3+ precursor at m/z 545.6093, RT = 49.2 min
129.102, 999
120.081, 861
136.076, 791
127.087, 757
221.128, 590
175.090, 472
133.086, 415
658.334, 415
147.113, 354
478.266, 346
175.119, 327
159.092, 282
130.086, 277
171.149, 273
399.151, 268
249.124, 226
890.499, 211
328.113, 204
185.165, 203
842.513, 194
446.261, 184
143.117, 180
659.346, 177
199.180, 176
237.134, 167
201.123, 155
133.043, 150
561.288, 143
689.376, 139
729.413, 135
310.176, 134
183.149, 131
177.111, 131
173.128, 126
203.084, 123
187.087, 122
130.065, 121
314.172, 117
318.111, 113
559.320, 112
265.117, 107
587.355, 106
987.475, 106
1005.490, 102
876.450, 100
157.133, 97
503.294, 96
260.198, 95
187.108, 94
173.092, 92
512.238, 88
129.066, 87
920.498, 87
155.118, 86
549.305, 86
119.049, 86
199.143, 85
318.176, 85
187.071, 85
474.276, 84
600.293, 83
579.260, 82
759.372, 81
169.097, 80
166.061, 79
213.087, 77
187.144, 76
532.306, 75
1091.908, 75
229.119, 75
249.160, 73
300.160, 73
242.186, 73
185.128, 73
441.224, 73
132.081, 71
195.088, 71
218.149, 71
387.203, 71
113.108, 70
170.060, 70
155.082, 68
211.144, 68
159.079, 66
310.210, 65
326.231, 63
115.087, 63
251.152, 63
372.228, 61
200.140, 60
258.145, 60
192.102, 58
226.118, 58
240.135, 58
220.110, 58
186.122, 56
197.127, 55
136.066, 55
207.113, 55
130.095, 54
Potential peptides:
* AMDALKEFAPDDAIK	99%
Formula: C72H115N17O24S | Theoretical neutral mass: 1633.8022 Da | Mass error: +2.4 ppm | Source protein: RRM domain-containing protein (RRG08_046614, A0AAE1E2F1) | Organism: Elysia crispata | Residues whose order the peaks leave open: A1-M2, A4-K6, F8-A9, D12-A13
Matched peaks: y1 147.11, y2 260.20, y4 446.26, y5 561.29, y6 658.33, y8 876.45, y9 1005.49, b2 203.08, b3 318.11, b7 759.37, y1-H2O 129.10, y1-NH3 130.09, y2-H2O 242.19, y9-H2O 987.48, a2 175.09, internal PDD 328.11, internal APDD 399.15, internal PDDAI 512.24, imm. F 120.08

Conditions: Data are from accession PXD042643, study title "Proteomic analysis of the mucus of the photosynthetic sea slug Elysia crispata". The origin of the sample is Elysia crispata. The study characterises the protein composition of mucus secreted by the photosynthetic sea slug Elysia crispata. Mucus was collected from laboratory-reared adults as three pooled samples (seven animals each) to assess sampling reproducibility and annotate mucus protein functions. Conditions of this sample: material: mucus; time: adult. The proteins had been digested by trypsin. MS instrument: Q Exactive | fragmentation: HCD.